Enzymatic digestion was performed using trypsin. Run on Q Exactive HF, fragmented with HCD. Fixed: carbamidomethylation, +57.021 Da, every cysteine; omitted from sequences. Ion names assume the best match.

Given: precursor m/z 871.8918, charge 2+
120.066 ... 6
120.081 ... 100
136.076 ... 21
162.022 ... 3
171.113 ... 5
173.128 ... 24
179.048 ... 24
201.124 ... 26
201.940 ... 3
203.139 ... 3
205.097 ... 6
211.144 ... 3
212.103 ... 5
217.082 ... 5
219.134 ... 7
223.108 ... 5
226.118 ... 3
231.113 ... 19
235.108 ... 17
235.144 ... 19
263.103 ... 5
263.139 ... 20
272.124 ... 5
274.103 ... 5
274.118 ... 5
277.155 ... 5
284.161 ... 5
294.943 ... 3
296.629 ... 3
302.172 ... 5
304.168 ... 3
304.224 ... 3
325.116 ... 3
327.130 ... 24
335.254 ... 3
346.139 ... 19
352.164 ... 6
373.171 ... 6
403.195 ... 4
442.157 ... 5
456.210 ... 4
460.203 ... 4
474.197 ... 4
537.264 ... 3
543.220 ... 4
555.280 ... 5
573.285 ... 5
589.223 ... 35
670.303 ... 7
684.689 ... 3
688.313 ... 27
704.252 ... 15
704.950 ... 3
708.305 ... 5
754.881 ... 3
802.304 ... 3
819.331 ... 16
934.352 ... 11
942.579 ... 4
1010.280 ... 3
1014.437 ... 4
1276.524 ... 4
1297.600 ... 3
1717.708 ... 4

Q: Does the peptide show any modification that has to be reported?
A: None to report.

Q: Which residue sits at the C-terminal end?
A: That is threonine (T).

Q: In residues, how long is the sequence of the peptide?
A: It contains 16 residues.

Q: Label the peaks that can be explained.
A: y1+ at 120.066 | y2+ at 219.134 | b3+ at 272.124 | b4+ at 373.171 | b5+ at 460.203 | b6+ at 573.285 | b7+ at 688.313 | b10+ at 1014.437 | b12+ at 1276.524 | y2-H2O+ at 201.124 | y3-H2O+ at 302.172 | b6-H2O+ at 555.280 | b7-H2O+ at 670.303 | internal GDT at 274.103 | internal DPN at 327.130 | internal DPND at 442.157 | internal PNDF at 474.197 | internal PNDFD at 589.223 | imm(F) at 120.081

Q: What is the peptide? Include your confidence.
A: VGDTSLDPNDFDFTVT, probability 99%